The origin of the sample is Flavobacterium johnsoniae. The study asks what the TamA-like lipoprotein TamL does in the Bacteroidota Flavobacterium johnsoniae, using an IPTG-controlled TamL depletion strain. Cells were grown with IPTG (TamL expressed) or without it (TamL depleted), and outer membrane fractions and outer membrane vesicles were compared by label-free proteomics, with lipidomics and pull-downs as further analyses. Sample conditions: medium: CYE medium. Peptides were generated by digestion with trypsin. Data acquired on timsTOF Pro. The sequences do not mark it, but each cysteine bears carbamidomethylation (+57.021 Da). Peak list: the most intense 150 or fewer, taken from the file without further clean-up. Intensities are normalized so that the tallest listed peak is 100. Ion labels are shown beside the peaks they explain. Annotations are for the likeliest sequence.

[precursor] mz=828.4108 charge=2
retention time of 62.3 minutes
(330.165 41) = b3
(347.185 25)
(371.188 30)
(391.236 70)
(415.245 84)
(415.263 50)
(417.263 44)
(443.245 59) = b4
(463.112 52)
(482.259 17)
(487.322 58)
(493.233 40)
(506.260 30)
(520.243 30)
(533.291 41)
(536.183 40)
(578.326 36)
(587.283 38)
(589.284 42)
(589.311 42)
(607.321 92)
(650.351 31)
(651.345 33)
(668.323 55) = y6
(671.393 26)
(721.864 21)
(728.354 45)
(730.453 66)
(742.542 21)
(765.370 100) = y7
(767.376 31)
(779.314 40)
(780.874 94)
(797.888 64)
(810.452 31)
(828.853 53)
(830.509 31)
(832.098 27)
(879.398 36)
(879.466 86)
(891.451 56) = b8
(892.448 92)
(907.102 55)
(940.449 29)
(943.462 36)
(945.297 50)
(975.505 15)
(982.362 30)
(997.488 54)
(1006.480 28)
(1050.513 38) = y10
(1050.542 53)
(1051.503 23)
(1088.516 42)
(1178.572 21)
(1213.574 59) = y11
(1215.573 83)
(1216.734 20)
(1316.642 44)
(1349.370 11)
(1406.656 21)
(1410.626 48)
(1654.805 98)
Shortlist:
  LTDLYGDIPYSEAAK	0.90
Modifications: none; Monoisotopic mass: 1654.8090 Da; Precursor error: -1.2 ppm; Share of listed intensity explained: 14%; Observed mass: 1654.807 Da; Residues whose order the peaks leave open: L1-D3, G6-I8, Y10-K15